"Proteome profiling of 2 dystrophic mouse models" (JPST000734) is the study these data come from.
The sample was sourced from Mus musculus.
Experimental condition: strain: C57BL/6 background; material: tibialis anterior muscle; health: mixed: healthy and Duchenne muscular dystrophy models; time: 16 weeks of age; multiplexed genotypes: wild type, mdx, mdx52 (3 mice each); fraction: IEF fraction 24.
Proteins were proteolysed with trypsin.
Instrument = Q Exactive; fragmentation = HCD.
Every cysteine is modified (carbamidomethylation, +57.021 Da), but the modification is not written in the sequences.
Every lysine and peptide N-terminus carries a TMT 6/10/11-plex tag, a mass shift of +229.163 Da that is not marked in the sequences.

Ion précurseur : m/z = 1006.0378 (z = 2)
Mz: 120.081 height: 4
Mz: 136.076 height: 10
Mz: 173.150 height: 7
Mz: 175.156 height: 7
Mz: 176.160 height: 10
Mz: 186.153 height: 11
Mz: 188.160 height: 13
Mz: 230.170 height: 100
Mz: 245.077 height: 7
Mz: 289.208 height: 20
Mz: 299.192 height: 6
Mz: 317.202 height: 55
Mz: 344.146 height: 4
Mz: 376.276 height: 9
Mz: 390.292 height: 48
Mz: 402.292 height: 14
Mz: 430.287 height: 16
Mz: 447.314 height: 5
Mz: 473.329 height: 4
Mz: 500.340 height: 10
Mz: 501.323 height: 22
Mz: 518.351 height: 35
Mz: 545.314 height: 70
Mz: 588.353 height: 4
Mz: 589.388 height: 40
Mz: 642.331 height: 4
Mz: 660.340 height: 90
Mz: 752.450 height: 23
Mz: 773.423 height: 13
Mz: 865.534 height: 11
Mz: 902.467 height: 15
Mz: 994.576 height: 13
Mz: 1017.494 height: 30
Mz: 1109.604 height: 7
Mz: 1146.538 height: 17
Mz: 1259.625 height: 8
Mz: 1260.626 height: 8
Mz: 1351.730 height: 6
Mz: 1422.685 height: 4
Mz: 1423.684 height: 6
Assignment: unidentified
Precursor neutral mass: 2010.061 Da